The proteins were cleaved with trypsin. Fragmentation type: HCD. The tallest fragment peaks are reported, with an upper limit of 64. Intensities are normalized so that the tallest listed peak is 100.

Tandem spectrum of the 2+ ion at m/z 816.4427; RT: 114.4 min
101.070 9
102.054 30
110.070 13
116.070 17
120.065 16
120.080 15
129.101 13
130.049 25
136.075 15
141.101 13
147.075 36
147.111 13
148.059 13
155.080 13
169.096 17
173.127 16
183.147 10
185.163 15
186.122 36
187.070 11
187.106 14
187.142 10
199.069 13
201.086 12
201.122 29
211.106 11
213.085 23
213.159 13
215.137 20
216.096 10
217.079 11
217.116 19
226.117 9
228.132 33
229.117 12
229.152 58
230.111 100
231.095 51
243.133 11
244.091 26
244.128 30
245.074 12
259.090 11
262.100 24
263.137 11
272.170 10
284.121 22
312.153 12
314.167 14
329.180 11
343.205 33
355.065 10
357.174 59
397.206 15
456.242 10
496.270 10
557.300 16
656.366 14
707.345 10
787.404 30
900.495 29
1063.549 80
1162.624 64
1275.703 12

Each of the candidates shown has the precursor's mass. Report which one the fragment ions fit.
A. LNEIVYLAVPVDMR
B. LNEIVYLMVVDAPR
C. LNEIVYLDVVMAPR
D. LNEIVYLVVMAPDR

B
b and y ions with a match: 7 for A, 11 for B, 9 for C and 7 for D.

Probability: 99%
Fragment matches:
immonium E: 102.054
immonium Y: 136.075
b2-NH3: 211.106
b2: 228.132
y2: 272.170
internal DAP: 284.121
internal VVD: 314.167
a3: 329.180
y3: 343.205
b3: 357.174
internal NEIV: 456.242
y5: 557.300
y6: 656.366
y7: 787.404
y8: 900.495
y9: 1063.549
y10: 1162.624
y11: 1275.703